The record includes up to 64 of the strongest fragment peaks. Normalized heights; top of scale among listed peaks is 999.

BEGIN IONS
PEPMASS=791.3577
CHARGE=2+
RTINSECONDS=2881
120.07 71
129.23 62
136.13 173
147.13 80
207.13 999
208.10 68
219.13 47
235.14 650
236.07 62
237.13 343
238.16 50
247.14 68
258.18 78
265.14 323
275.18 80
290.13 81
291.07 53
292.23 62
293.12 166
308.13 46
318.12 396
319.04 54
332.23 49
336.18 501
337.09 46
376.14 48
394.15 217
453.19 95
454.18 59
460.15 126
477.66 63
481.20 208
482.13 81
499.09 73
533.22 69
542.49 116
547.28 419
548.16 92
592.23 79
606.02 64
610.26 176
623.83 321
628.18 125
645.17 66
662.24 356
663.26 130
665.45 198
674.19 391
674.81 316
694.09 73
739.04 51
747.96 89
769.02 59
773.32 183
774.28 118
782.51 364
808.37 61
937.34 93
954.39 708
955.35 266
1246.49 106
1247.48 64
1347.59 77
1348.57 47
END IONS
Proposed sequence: SFTYEYEDSK[Carbamidomethyl]QK
How sure: likely, 75%
Could also be: none of these - unlikely, 25%
Fragment assignments: 147.13 y1; 275.18 y2; 460.15 y3; 547.28 y4; 662.24 y5; 954.39 y7; 477.66 y7++; 542.49 y8++; 1246.49 y9; 623.83 y9++; 1347.59 y10; 674.19 y10++; 747.96 y11++; 235.14 b2; 336.18 b3; 499.09 b4; 628.18 b5; 258.18 y2-NH3; 937.34 y7-NH3; 533.22 y8-H2O++; 665.45 y10-H2O++; 318.12 b3-H2O; 481.20 b4-H2O; 610.26 b5-H2O; 207.13 a2; 308.13 a3; 773.32 b6-H2O or y6-H2O; 782.51 prec-H2O++; 120.07 imm(F); 136.13 imm(Y); 482.13 b4-H2O isotope; 548.16 y4 isotope; 663.26 y5 isotope; 955.35 y7 isotope; 1247.48 y9 isotope; 1348.57 y10 isotope

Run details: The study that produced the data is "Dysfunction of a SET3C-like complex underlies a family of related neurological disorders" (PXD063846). Species of origin: Mus musculus. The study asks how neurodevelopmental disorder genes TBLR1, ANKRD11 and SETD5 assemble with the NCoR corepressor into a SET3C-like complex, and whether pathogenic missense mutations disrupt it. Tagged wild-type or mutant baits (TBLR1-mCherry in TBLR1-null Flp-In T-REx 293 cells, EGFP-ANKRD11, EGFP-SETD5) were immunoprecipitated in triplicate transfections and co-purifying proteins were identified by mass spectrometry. The sample: material: cells; treatment: bait: wild-type EGFP-ANKRD11. The protease here was trypsin. Dissociation method: HCD. Expect fragment mass errors of up to 0.5 m/z.